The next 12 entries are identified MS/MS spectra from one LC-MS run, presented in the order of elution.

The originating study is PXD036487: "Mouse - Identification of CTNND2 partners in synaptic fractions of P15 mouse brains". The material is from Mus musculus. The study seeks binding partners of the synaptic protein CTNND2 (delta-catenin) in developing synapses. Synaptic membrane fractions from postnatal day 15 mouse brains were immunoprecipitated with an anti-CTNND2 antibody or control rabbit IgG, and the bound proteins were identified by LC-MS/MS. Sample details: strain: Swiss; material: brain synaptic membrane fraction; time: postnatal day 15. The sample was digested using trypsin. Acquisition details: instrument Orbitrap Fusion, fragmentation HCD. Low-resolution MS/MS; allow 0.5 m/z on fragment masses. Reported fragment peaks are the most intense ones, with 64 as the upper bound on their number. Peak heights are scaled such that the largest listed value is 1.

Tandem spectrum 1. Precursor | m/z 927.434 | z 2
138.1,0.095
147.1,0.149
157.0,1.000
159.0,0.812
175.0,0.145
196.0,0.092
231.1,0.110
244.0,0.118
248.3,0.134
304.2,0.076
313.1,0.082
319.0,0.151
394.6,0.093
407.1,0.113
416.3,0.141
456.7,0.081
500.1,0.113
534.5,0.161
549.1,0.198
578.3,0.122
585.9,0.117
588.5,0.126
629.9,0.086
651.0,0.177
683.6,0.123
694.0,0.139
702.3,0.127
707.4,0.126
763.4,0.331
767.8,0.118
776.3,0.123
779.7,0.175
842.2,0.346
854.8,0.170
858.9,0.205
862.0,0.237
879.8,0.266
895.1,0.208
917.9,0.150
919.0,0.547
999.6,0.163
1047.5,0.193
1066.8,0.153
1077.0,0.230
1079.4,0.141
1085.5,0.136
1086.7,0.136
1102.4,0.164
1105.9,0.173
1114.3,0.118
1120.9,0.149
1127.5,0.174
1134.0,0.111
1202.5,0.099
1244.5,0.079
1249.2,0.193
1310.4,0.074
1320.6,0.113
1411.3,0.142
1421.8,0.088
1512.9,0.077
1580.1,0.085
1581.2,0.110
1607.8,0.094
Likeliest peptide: AQQSYERLDNDTNATK, probability 0.99
Bonds covered: 7 of 15 | Taxon: Mus musculus | Measured neutral mass: 1852.853 Da | Order not fixed by the main ion series: A1-Y5, R7-D9, N10-D11, T12-N13
Assigned peaks: y7 (763.4); y5 (534.5); y3 (319.0); y1 (147.1); y4-NH3 (416.3); y2 (248.3); b6 (707.4); b5 (578.3); b11 (1320.6); y2-NH3 (231.1); b12 or y12-H2O (1421.8)

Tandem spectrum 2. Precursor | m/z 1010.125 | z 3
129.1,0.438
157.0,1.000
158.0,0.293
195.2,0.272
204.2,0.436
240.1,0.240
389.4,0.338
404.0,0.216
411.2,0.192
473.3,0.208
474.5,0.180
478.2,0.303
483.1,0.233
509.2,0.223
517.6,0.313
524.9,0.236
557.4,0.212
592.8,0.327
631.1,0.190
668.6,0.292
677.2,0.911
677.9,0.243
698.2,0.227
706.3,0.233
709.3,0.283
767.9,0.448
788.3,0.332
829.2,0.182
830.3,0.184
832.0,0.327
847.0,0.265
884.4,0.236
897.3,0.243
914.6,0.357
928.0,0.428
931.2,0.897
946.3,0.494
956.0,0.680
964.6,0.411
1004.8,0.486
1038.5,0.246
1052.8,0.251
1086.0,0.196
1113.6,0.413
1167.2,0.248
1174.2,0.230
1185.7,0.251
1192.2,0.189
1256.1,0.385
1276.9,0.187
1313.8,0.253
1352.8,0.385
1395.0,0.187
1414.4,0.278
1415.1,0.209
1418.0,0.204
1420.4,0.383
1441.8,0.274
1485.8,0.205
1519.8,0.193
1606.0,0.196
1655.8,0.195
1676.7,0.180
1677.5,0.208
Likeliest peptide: GHSGSSEESSDSEEEAAPAASAAQAKPALEK, probability 0.99
Bonds covered: 11 of 30 | Taxon: Mus musculus | Measured neutral mass: 3027.353 Da | Order not fixed by the main ion series: G1-H2, S3-S9, D11-E15, S21-A23, Q24-K26, P27-A28, L29-E30
Assigned peaks: y14(2+) (677.2); b15(2+) (767.9); y11 (1113.6); y13 (1256.1); y14 (1352.8); y3 (389.4); b30(2+) (1441.8); b2 (195.2); y8 (884.4); y5 (557.4); b10(2+) (473.3); y29(2+) (1418.0); y22(2+) (1086.0); y17-H2O or b16 (1606.0); b17 (1676.7)

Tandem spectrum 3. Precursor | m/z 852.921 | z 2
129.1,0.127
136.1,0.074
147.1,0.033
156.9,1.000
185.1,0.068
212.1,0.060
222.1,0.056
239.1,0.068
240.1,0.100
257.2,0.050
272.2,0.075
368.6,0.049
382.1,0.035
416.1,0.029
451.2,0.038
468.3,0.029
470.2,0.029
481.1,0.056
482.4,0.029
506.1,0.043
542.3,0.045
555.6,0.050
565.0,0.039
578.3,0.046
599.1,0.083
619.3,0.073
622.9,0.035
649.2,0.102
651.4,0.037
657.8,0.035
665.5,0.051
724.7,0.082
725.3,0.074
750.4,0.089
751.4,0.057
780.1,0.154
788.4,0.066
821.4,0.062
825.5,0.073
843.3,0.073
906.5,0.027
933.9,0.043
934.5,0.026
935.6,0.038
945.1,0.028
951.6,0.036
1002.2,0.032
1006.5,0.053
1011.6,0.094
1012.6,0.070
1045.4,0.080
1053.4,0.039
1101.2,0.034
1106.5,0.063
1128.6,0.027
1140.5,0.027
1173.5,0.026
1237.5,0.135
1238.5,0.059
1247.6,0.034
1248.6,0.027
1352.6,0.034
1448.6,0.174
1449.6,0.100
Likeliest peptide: KQPNPEPEWTPEPR, probability 0.99
Bonds covered: 6 of 13 | Taxon: Mus musculus | Measured neutral mass: 1703.827 Da | Order not fixed by the main ion series: K1-Q2, P3-N4, P7-W9, T10-E12, P13-R14
Assigned peaks: y1-H2O (156.9); y12 (1448.6); y13-H2O(2+) (780.1); y10 (1237.5); b2-NH3 (240.1); y12+i (1449.6); y8 (1011.6); y5 (599.1); y12(2+) (724.7); y2 (272.2); y10(2+) (619.3); y8+i (1012.6); b2-H2O (239.1); b9 (1106.5); y10+i (1238.5); b2 (257.2); b4-NH3 (451.2); b4 (468.3); y9 (1140.5)

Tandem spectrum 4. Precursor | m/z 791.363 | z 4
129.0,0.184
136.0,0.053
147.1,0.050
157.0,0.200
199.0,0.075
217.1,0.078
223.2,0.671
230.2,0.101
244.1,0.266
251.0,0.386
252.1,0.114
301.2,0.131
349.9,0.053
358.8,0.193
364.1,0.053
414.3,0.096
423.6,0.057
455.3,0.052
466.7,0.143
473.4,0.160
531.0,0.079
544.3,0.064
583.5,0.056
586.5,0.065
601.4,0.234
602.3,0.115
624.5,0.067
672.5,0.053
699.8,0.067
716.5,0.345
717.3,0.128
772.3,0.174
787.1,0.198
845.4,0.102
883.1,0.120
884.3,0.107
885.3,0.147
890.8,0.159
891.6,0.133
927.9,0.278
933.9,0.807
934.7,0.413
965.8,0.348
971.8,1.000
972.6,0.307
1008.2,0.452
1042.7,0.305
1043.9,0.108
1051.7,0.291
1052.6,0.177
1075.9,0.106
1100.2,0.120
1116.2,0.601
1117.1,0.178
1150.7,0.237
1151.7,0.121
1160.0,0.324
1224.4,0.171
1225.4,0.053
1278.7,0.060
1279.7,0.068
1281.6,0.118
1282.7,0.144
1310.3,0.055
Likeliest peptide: SYIETETESRERAEGFESESEDGATKPK, probability 0.90
Bonds covered: 13 of 27 | Taxon: Mus musculus | Measured neutral mass: 3161.423 Da | Order not fixed by the main ion series: S1-Y2, T5-E17, T25-K26
Assigned peaks: y26(3+) (971.8); y25(3+) (933.9); a2 (223.2); b19(2+) (1116.2); b17(2+) (1008.2); b2 (251.0); y7 (716.5); b20(2+) (1160.0); b18-H2O(2+) (1042.7); b18(2+) (1051.7); y2 (244.1); b20-H2O(2+) (1150.7); y6 (601.4); precursor-H2O(4+) (787.1); y7(2+) (358.8); y1-H2O (129.0); b21(2+) (1224.4); y4 (473.4); y24(3+) (890.8); y9(2+) (466.7); y6(2+) (301.2); y7+i (717.3); b22(2+) (1281.6); y6+i (602.3); y8 (845.4); y5 (544.3); y6-H2O (583.5); b23(2+) (1310.3); b17(3+) (672.5); imm(Y) (136.0); b3 (364.1); y4-H2O (455.3); y1 (147.1)

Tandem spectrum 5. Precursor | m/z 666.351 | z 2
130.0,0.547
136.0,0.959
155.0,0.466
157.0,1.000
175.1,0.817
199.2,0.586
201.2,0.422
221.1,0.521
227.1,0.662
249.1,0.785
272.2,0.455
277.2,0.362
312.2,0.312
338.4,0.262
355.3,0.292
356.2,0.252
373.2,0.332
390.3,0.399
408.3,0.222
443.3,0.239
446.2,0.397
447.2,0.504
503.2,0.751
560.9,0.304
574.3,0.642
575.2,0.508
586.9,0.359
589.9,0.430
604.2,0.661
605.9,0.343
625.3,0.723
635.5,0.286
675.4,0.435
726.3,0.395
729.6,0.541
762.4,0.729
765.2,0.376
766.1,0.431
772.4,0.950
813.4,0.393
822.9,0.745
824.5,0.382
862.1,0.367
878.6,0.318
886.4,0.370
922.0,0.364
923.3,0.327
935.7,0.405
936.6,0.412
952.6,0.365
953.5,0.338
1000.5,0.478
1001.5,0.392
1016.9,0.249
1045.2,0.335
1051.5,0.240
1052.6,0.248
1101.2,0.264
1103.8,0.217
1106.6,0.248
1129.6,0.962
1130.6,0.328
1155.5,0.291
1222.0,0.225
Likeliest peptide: TTEDLFTVIHR, probability 0.90
Bonds covered: 6 of 10 | Taxon: Mus musculus | Measured neutral mass: 1330.687 Da | Order not fixed by the main ion series: T7-I9, H10-R11
Assigned peaks: y9 (1129.6); y6 (772.4); y1 or a2 (175.1); y5 (625.3); b4 (447.2); y8 (1000.5); y9+i (1130.6); y2 (312.2); y7(2+) (443.3); y3-NH3 (408.3)

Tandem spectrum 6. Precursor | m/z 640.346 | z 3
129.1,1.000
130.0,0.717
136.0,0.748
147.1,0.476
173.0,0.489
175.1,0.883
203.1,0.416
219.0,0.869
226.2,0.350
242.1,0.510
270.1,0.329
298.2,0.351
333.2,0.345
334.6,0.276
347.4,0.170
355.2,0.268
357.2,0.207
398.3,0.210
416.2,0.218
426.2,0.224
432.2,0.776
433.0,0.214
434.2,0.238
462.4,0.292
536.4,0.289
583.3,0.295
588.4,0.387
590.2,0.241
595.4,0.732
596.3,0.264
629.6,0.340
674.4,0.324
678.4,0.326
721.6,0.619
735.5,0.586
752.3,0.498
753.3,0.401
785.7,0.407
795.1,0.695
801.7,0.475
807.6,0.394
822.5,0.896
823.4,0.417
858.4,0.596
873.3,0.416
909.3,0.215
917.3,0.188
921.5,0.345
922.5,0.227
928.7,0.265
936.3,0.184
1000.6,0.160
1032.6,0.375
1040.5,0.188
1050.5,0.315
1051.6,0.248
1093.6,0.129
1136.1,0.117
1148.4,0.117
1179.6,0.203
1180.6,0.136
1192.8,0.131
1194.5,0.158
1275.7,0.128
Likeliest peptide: SSLQLDPKEVGGLYVASR, probability 0.99
Bonds covered: 9 of 17 | Taxon: Mus musculus | Measured neutral mass: 1918.016 Da | Order not fixed by the main ion series: S1-Q4, L5-D6, G11-L13, A16-R18
Assigned peaks: y8 (822.5); y1 or b2 (175.1); y4 (432.2); imm(Y) (136.0); y5 (595.4); y14(2+) (752.3); a2 (147.1); y8+i (823.4); y16(2+) or b17(2+) (873.3); y5(2+) (298.2); y9 (921.5); y3 (333.2); b3-H2O (270.1); y10 (1050.5); y5+i (596.3); y10+i (1051.6); y11(2+) (590.2); y9+i (922.5); b4 (416.2); y4+i (433.0); b4-H2O (398.3); y12 (1275.7)

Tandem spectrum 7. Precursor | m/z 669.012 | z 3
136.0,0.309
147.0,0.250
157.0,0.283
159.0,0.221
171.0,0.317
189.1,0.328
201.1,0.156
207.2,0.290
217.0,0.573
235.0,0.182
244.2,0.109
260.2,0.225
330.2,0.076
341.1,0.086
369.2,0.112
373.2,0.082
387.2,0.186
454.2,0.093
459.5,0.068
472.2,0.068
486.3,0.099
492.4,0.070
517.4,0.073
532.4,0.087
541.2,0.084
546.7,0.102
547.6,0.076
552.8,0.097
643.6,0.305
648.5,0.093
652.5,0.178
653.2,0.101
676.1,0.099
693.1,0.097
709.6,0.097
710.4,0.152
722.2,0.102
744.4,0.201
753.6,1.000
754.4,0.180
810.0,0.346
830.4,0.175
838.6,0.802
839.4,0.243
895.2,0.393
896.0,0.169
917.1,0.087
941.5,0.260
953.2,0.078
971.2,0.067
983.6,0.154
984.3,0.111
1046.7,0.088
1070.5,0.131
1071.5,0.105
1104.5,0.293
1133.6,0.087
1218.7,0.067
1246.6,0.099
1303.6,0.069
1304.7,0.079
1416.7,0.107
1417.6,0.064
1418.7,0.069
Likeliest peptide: TDLGISNSFSHSSGELLIK, probability 0.99
Bonds covered: 13 of 18 | Taxon: Mus musculus | Measured neutral mass: 2004.014 Da | Order not fixed by the main ion series: T1-D2, S8-F9, H11-S12, S13-E15
Assigned peaks: y14(2+) (753.6); y16(2+) (838.6); b2 (217.0); y17(2+) (895.2); y15(2+) (810.0); a2 (189.1); y1 (147.0); y2 (260.2); y14-H2O(2+) (744.4); b4 (387.2); y9 (983.6); y10 (1070.5); b4-H2O (369.2); y10+i (1071.5); y12(2+) (653.2); y4 (486.3); b12 (1246.6); y3 (373.2); y12 (1304.7); b3 (330.2); y9(2+) (492.4); y13 (1418.7); a5 (472.2)

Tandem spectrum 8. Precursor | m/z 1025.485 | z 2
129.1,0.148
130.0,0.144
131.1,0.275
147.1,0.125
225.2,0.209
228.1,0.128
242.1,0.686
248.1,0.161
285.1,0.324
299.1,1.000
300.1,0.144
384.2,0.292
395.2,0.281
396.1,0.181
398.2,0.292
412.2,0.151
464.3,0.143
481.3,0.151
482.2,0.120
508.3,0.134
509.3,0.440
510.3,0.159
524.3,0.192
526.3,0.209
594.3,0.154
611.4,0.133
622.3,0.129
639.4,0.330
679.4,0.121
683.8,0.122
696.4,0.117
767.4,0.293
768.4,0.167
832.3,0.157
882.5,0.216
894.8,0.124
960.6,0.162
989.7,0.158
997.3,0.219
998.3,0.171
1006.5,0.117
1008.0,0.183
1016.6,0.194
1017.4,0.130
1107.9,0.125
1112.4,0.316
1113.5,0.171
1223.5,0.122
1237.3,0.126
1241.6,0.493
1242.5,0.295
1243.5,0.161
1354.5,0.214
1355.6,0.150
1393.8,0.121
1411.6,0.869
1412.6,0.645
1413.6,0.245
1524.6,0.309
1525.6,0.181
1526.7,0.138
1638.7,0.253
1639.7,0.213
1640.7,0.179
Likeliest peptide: LQGINLGLEDDDGADEFTK, probability 0.99
Bonds covered: 14 of 18 | Measured neutral mass: 2048.955 Da | Order not fixed by the main ion series: L1-Q2, G13-D15, E16-F17
Assigned peaks: b3 (299.1); y13 (1411.6); b2 (242.1); y13+i (1412.6); y11 (1241.6); b5-NH3 (509.3); b6 (639.4); y10 (1112.4); y14 (1524.6); y11+i (1242.5); y7 (767.4); a4 (384.2); y3 or b4-NH3 (395.2); y15 (1638.7); y9 (997.3); y8 (882.5); y12 (1354.5); y15+i (1639.7); b2-NH3 (225.2); b5 (526.3); precursor-H2O(2+) (1016.6); y4 (524.3); y14+i (1525.6); y9+i (998.3); y10+i (1113.5); y7+i (768.4); y2 (248.1); b5-NH3+i (510.3); b4 (412.2); y12+i (1355.6); y1-H2O (129.1); b5-H2O (508.3); a6 (611.4); y5-NH3 or b6-NH3 (622.3); y1 (147.1); y11-H2O (1223.5); b7-NH3 (679.4); b7 (696.4)

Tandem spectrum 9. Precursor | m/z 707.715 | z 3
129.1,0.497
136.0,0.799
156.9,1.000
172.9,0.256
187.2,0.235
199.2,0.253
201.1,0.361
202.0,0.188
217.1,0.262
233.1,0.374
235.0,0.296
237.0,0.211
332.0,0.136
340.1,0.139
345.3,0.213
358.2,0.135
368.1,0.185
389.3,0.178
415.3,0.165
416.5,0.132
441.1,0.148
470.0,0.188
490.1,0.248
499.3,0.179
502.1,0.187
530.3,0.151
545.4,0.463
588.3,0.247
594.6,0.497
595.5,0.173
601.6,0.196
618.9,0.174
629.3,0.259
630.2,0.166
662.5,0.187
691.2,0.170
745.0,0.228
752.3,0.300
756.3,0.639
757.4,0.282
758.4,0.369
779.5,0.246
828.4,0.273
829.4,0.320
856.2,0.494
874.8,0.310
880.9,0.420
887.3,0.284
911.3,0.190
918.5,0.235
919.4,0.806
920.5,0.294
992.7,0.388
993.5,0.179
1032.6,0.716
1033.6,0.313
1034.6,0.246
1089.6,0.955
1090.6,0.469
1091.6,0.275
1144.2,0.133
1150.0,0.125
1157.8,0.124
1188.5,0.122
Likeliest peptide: RFLLPEYLPYAGIFHER, probability 0.99
Bonds covered: 9 of 16 | Taxon: Mus musculus | Measured neutral mass: 2120.123 Da | Order not fixed by the main ion series: R1-L4, P5-E6, G12-I13, H15-R17
Assigned peaks: y9 (1089.6); b7 (919.4); imm(Y) (136.0); b8 (1032.6); b6 (756.3); a1 (129.1); y9+i (1090.6); y9(2+) (545.4); y8 (992.7); y6 (758.4); y7 (829.4); b8+i (1033.6); b7+i (920.5); b6+i (757.4); y4 (588.3); y8+i (993.5); a3 (389.3); y7(2+) (415.3); b4 (530.3); y3 (441.1)

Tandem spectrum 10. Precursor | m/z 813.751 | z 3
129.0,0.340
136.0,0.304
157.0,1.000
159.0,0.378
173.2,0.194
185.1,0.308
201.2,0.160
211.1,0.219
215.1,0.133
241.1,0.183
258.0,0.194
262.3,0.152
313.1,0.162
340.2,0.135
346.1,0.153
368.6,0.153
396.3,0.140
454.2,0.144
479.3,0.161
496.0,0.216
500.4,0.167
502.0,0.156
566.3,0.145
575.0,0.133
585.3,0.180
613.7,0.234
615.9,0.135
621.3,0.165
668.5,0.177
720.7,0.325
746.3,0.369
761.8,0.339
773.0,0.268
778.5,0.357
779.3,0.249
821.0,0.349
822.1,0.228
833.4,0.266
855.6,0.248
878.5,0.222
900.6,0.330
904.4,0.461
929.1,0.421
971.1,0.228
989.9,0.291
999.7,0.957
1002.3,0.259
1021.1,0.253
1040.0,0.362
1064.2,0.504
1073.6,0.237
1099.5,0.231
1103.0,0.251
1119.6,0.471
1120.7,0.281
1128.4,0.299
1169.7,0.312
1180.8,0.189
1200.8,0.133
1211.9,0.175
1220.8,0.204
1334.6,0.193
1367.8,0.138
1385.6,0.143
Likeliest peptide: AIQEGANSIVSSLHQAAAAAACLSR, probability 0.90
Bonds covered: 11 of 24 | Taxon: Mus musculus | Measured neutral mass: 2438.231 Da | Order not fixed by the main ion series: A1-I2, A6-N7, S8-I9, V10-L13, H14-Q15, A19-L23, S24-R25
Assigned peaks: a2 or y1-H2O (157.0); y21(2+) (999.7); y22(2+) (1064.2); y10 (904.4); y16(2+) (778.5); y12 (1169.7); b2 (185.1); y23(2+) (1128.4); y9 (833.4); y20(2+) (971.1); y18(2+) (878.5); y12(2+) (585.3); b3 (313.1); y7(2+) (346.1); y2 (262.3)

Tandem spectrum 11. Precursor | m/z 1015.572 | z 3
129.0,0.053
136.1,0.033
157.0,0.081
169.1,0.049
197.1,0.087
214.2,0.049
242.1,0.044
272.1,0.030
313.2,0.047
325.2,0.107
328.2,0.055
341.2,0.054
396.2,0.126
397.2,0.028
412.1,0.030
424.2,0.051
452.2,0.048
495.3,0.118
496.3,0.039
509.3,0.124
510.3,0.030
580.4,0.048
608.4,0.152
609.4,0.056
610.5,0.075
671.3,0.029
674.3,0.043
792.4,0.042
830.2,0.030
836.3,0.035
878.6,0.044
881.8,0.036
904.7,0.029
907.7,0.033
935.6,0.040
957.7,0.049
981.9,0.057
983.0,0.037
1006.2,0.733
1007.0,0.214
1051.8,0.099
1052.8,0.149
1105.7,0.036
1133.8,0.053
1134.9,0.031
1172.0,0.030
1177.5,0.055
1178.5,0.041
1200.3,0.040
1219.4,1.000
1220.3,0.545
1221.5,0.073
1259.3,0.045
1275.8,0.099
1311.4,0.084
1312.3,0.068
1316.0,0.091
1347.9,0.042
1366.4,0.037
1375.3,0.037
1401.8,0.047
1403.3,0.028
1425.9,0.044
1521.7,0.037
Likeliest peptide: VPVQALPMVVPPQEPDKPPANLAATLPVR, probability 0.90
Bonds covered: 10 of 28 | Taxon: Mus musculus | Measured neutral mass: 3043.694 Da | Order not fixed by the main ion series: V1-P2, P7-V9, P12-D16, P18-R29
Assigned peaks: y23(2+) (1219.4); y19(2+) (1006.2); b6 (608.4); a4 (396.2); b5 (495.3); y24(2+) (1275.8); b2 (197.1); y25(2+) (1311.4); y1-H2O (157.0); y12(2+) (610.5); b6+i (609.4); b4 (424.2); a2 (169.1); y18(2+) (957.7); y13 (1347.9); b9 (935.6); b5+i (496.3); y26(2+) (1375.3)

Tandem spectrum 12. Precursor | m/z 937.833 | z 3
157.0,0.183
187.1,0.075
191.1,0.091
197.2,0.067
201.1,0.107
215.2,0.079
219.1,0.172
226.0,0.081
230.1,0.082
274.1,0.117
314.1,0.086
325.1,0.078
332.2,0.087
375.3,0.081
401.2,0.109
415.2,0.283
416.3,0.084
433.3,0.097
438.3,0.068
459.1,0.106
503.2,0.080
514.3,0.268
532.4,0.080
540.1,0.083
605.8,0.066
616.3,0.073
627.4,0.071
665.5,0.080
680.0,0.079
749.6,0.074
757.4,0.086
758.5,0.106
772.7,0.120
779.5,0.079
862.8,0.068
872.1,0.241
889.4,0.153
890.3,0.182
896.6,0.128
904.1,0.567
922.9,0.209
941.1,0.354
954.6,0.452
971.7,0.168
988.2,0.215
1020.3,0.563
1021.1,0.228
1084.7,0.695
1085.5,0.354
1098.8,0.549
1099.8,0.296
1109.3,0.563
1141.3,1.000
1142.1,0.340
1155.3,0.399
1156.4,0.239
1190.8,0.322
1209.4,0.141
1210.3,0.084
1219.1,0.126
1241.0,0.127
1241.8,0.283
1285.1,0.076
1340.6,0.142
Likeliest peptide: MAATQIDSLCPQVINAALTLAARPQSK, probability 0.90
Bonds covered: 10 of 26 | Taxon: Mus musculus | Measured neutral mass: 2810.477 Da | Order not fixed by the main ion series: M1-A3, D7-S8, C10-V13, I14-A17, L18-L20, A21-R23, P24-K27
Assigned peaks: y10 (1084.7); y21(2+) (1098.8); y9-NH3 (954.6); y22(2+) (1155.3); y18(2+) (941.1); y9 or b19(2+) (971.7); y23(2+) (1219.1); b3 (274.1); y4 (459.1); y7 (757.4); y4(2+) (230.1); b4 (375.3); b5 (503.2); y19(3+) (665.5); b13(2+) (680.0); b6 (616.3)